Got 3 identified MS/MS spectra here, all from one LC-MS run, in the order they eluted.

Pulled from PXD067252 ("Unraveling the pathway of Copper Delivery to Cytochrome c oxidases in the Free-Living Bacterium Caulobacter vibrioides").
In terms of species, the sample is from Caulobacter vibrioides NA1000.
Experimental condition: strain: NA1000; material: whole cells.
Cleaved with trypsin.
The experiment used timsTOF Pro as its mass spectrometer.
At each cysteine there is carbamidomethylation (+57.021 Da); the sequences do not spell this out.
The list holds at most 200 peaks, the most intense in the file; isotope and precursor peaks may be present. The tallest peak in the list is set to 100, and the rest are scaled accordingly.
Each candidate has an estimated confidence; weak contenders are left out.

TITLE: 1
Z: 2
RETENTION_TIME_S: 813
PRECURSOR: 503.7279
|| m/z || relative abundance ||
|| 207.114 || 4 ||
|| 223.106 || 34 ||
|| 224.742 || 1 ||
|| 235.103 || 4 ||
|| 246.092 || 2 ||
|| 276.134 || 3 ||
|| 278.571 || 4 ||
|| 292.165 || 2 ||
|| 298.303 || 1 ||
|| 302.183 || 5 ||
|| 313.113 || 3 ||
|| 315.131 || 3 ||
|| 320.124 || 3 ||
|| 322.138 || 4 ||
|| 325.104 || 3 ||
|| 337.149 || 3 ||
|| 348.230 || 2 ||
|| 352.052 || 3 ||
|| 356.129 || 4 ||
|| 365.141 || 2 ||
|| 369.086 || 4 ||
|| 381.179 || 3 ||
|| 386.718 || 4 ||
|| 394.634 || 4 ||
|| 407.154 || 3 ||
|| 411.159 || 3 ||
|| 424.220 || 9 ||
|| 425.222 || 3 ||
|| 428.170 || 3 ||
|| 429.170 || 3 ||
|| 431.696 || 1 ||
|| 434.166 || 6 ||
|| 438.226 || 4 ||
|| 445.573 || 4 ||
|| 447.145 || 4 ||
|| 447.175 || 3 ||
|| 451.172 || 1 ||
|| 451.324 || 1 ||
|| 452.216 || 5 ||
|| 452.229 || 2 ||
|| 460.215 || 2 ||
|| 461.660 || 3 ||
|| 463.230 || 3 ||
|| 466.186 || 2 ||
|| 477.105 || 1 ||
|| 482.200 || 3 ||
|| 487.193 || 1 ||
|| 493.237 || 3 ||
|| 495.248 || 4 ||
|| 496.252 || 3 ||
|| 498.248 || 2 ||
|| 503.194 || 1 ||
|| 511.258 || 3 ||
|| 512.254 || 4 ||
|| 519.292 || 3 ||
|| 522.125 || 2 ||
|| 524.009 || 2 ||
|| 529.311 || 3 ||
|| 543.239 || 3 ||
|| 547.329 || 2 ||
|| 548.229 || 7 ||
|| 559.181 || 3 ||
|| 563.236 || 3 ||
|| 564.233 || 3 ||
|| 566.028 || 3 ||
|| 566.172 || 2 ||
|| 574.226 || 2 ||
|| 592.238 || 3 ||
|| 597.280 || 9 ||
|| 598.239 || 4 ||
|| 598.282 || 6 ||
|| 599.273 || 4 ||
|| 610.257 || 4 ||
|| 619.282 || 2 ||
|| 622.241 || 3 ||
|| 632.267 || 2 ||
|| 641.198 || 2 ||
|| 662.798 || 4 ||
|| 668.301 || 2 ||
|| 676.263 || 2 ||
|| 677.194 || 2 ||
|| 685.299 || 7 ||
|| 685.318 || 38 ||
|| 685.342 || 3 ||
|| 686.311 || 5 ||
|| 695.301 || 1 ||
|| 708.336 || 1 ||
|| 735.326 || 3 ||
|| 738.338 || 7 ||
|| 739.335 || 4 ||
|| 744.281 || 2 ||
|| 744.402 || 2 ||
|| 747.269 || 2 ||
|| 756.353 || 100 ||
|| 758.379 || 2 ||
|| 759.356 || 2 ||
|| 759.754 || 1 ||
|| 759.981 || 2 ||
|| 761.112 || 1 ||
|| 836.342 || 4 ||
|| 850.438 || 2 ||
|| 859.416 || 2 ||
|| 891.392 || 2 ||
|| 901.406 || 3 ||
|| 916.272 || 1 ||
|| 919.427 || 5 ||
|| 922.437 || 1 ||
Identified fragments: 223.106 [a2]; 292.165 [y2-H2O]; 322.138 [b3]; 424.220 [y4]; 425.222 [y4 M+1]; 460.215 [y9²⁺]; 493.237 [y5-H2O]; 511.258 [y5]; 622.241 [b7-H2O]; 668.301 [y7-NH3]; 685.318 [y7]; 738.338 [y8-H2O]; 739.335 [y8-H2O M+1]; 756.353 [y8]; 901.406 [y9-H2O]; 919.427 [y9]
ID: SYASSSGGYK - confident, 99%

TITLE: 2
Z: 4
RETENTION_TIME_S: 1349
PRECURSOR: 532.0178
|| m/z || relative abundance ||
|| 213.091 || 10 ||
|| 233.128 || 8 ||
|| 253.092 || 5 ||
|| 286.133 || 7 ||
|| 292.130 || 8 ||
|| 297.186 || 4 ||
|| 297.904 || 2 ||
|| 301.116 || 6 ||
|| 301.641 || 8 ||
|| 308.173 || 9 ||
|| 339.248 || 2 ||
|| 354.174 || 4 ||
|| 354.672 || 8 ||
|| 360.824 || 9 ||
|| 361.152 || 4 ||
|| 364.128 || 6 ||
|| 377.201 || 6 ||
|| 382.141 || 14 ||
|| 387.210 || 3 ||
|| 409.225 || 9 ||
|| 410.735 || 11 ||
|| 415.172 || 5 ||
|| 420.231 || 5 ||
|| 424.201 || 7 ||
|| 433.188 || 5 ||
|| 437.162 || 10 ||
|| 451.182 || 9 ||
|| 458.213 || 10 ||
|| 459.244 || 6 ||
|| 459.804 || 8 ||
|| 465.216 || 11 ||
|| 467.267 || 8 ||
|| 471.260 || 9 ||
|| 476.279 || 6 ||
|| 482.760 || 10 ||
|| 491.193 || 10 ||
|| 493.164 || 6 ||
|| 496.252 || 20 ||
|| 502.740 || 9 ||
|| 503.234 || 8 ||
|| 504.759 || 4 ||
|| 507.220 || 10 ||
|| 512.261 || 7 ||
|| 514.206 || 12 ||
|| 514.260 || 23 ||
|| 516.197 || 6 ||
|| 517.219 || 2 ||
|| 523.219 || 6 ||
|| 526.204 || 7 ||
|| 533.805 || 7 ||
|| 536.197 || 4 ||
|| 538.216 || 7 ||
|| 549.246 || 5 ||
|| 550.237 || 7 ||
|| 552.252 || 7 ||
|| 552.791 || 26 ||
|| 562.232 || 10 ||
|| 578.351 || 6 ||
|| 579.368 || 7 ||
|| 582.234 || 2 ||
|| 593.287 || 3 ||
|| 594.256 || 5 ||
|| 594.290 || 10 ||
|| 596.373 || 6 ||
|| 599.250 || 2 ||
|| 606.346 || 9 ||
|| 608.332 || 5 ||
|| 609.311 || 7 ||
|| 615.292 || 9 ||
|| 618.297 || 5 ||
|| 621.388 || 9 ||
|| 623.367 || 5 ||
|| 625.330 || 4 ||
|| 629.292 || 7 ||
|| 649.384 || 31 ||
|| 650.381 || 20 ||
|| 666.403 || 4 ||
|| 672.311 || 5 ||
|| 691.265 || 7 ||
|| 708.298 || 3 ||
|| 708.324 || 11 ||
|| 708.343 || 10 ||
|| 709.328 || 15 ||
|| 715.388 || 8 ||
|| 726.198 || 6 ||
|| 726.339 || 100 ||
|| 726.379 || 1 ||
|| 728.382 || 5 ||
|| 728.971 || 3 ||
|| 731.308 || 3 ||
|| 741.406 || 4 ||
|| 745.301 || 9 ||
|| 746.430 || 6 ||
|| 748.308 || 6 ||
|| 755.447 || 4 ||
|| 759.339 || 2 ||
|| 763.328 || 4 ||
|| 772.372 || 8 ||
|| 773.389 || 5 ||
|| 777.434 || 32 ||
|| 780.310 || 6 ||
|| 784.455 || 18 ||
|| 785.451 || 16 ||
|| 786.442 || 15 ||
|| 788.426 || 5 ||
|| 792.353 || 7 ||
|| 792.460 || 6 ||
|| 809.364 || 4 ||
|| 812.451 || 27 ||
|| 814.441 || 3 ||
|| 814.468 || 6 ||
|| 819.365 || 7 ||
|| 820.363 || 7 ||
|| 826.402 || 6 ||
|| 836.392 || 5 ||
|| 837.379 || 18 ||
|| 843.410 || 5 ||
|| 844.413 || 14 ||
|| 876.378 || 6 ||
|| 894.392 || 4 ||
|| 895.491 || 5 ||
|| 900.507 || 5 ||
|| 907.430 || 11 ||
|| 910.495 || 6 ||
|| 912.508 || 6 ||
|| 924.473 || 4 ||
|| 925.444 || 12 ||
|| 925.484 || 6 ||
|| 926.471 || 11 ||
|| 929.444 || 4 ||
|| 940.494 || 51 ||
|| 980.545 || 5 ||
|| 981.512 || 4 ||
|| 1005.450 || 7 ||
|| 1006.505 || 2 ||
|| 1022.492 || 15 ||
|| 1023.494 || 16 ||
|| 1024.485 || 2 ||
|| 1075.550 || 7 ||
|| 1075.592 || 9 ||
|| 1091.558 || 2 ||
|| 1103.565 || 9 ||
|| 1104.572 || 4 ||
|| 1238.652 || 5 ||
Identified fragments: 292.130 [b2]; 354.672 [y6-H2O²⁺]; 377.201 [y3]; 496.252 [y4-H2O]; 502.740 [y9-H2O²⁺]; 503.234 [y9-NH3²⁺]; 514.260 [y4]; 593.287 [y10²⁺]; 629.292 [y5]; 708.324 [y6-H2O]; 709.328 [y6-NH3]; 715.388 [b6]; 726.339 [y6]; 836.392 [y7-H2O]; 837.379 [y7-NH3]; 907.430 [y8-H2O]; 912.508 [a9]; 925.444 [y8]; 940.494 [b9]; 981.512 [y18²⁺]; 1005.450 [y9-NH3]; 1022.492 [y9]; 1023.494 [y9 M+1]; 1103.565 [b10]; 1104.572 [b10 M+1]
ID: YQGIRPAPGYPAQPDHTEK - confident, 99%

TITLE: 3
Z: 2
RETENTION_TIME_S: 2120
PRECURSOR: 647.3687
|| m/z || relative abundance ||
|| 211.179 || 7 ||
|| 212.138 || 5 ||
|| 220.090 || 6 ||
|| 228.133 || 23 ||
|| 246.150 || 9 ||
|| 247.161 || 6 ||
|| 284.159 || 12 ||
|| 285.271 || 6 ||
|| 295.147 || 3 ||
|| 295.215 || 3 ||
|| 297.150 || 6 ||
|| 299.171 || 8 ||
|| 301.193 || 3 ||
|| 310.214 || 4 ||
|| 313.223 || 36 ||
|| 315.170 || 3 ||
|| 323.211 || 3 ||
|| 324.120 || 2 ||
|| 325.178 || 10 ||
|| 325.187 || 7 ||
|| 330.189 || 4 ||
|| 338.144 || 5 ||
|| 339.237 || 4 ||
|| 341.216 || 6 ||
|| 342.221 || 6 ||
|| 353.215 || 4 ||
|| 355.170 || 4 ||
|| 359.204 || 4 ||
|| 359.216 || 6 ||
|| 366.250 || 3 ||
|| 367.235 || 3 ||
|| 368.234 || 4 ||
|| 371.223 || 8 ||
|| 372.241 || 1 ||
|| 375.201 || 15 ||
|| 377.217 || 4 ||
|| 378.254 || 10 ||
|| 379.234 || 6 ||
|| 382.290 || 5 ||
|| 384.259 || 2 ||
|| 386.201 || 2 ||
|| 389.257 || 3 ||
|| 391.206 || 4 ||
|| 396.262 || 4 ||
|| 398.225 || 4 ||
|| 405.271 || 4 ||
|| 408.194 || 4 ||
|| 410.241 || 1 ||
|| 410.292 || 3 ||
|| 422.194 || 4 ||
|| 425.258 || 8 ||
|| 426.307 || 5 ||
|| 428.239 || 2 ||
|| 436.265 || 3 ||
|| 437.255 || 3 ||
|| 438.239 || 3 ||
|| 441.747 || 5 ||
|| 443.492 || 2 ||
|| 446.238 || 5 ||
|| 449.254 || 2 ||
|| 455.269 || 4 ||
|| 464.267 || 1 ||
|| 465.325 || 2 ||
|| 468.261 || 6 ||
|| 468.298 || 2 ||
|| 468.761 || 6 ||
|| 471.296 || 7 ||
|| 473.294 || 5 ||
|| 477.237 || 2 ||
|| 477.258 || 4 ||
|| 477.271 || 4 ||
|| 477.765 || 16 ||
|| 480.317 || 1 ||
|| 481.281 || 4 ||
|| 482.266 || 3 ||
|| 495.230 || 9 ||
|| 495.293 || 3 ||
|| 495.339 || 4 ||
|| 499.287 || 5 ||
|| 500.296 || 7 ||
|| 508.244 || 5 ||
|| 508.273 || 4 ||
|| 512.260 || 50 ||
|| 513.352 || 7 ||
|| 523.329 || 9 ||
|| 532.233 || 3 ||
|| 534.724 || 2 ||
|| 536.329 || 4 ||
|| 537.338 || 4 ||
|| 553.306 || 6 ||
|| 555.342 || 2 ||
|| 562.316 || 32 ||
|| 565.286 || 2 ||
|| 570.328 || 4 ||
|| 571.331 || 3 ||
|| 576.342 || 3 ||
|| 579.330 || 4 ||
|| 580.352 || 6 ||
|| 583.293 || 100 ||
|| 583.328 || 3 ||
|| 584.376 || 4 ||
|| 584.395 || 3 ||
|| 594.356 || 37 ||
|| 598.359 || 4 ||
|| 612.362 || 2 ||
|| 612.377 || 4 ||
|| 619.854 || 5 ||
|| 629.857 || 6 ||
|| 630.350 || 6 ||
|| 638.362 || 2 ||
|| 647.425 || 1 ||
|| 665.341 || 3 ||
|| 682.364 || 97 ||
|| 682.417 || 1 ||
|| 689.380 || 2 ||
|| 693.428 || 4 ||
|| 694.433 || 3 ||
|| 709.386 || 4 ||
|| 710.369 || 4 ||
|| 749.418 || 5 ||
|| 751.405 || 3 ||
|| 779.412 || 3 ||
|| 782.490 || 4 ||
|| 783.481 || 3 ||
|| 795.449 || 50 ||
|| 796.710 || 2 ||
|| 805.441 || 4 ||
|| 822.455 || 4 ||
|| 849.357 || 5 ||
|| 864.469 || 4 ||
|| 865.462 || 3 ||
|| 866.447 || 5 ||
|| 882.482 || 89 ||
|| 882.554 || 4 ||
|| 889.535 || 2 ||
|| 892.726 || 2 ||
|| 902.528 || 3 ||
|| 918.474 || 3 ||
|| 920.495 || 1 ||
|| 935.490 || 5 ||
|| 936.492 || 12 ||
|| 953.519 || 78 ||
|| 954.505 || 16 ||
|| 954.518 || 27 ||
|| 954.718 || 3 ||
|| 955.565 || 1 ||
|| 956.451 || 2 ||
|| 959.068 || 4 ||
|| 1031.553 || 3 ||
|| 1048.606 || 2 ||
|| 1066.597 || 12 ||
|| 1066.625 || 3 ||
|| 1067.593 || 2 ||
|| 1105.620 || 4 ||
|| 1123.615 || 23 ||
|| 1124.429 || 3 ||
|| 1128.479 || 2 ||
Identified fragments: 228.133 [b3]; 313.223 [a4]; 323.211 [b4-H2O]; 338.144 [internal-AHE]; 341.216 [b4]; 375.201 [y3]; 398.225 [y7²⁺]; 441.747 [y8²⁺]; 468.261 [y9-H2O²⁺]; 468.761 [y9-H2O²⁺ M+1]; 471.296 [a6]; 477.258 [y9²⁺]; 481.281 [b6-H2O]; 495.230 [y4-NH3]; 499.287 [b6]; 512.260 [y4]; 553.306 [y11-H2O²⁺]; 562.316 [y11²⁺]; 565.286 [y5-H2O]; 583.293 [y5]; 584.376 [a7]; 594.356 [b7-H2O]; 612.377 [b7]; 638.362 [prec-H2O²⁺]; 665.341 [y6-NH3]; 682.364 [y6]; 693.428 [b8-H2O]; 694.433 [b8-H2O M+1]; 782.490 [b9]; 795.449 [y7]; 864.469 [y8-H2O]; 865.462 [y8-NH3]; 882.482 [y8]; 935.490 [y9-H2O]; 936.492 [y9-NH3]; 953.519 [y9]; 954.518 [y9 M+1]; 1048.606 [y10-H2O]; 1066.597 [y10]; 1067.593 [y10 M+1]; 1105.620 [y11-H2O]; 1123.615 [y11]
ID: GLGIASIVAHEAR - confident, 99%